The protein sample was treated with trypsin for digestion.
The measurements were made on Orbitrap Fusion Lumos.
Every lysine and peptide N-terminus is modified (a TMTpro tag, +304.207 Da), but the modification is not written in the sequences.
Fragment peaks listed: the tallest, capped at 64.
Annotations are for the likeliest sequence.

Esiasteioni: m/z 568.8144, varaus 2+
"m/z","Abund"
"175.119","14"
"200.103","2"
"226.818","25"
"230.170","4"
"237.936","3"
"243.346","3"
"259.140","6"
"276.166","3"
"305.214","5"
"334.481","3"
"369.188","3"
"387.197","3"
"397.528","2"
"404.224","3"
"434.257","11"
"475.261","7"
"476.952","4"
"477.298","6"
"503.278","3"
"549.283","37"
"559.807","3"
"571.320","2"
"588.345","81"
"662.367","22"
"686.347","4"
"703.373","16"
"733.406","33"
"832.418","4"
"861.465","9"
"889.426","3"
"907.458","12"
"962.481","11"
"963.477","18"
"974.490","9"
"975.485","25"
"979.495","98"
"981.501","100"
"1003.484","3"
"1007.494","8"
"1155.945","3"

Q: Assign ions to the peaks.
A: 175.12 is y1; 276.17 is y2; 404.22 is y3; 475.26 is y4; 588.35 is y5; 703.37 is y6; 434.26 is b1; 549.28 is b2; 662.37 is b3; 733.41 is b4; 861.47 is b5; 259.14 is y2-NH3; 387.20 is y3-NH3; 571.32 is y5-NH3; 686.35 is y6-NH3; 559.81 is parent-H2O++; 200.10 is int AQ; 305.21 is cleaved tag

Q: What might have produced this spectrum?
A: EDLAQTR
Estimated probability: 99%
Runners-up: none close

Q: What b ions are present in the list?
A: b1, b2, b3, b4 and b5.

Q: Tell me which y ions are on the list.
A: y1, y2, y3, y4, y5 and y6.

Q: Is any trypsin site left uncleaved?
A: No, none.

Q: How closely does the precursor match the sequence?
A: theoretical_mz=568.8152; error=-1.4 ppm.